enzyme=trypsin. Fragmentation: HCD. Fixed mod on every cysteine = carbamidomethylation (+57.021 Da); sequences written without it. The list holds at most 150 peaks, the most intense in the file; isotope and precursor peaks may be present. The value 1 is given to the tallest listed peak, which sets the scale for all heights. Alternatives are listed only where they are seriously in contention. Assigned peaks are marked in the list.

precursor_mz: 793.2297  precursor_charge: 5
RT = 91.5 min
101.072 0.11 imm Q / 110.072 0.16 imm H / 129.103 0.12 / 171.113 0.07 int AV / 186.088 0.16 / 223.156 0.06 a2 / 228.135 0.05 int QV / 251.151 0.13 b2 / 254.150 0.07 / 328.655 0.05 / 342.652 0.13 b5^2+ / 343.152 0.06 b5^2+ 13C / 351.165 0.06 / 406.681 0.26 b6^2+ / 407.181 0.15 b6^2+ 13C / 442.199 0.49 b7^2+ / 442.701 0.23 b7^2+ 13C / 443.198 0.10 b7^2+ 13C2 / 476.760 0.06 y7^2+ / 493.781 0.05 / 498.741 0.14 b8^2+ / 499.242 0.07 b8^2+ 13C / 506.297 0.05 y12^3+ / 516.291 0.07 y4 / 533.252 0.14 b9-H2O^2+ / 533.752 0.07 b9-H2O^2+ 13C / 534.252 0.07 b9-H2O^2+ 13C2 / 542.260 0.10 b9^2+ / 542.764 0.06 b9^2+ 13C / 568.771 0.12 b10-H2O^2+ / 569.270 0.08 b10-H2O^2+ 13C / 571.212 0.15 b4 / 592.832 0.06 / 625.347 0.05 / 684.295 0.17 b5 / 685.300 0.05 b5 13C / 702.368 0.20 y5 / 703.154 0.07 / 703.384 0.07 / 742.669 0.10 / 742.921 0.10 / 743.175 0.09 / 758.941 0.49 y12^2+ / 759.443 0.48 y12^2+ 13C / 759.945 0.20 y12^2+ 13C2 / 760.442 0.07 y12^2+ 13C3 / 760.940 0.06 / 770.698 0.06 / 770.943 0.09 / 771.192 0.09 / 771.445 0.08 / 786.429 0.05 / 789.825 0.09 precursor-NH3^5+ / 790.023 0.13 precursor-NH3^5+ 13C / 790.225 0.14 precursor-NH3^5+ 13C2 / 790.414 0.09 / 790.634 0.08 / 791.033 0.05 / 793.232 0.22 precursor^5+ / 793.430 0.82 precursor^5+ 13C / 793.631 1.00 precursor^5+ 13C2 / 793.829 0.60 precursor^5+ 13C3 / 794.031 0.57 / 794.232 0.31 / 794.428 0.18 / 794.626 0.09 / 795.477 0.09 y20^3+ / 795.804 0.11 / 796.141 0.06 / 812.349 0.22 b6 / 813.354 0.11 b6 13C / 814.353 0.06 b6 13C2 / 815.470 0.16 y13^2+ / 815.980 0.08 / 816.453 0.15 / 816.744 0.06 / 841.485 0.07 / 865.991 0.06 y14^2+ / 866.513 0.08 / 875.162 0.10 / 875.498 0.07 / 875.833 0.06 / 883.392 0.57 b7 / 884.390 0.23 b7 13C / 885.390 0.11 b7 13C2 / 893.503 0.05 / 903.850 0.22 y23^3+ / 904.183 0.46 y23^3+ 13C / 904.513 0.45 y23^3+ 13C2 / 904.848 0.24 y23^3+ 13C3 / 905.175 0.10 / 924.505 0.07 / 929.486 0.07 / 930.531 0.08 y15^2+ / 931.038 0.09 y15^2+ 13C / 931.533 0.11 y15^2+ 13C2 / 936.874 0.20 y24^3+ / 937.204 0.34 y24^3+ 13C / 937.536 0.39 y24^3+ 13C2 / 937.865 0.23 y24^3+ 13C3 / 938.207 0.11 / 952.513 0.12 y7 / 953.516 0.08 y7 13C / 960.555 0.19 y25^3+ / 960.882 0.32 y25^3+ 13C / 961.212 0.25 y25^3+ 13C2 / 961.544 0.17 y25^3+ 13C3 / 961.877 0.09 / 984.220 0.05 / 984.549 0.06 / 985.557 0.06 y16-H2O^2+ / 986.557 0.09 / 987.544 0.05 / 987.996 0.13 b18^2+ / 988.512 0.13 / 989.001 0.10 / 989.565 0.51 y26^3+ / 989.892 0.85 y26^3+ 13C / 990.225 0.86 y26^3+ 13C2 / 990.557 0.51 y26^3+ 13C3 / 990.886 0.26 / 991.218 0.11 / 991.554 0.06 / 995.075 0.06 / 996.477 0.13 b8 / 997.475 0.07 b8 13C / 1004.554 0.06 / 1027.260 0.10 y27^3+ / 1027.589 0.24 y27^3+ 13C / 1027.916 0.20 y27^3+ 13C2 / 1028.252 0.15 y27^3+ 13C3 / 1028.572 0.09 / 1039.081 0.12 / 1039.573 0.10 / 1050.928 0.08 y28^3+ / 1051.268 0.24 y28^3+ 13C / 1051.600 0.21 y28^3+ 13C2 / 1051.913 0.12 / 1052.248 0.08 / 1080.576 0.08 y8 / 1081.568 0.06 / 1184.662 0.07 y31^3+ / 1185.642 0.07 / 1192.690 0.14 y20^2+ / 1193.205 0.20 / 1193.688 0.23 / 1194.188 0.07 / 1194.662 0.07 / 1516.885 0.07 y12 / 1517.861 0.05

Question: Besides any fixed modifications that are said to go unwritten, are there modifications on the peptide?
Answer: Modifications to report: none.

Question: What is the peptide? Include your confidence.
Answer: HLCCLQALSAVSTHPSIVKETLPLLLQHLWQVNR (99%)

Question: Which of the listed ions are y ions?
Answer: y4, y5, y7, y8, y12, y13, y14, y15, y20, y23, y24, y25, y26, y27, y28 and y31.

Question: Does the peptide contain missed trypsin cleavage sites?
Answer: Yes, 1: after K19.

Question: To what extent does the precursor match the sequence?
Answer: The m/z should be 793.2309 in theory, so the error is -1.5 ppm.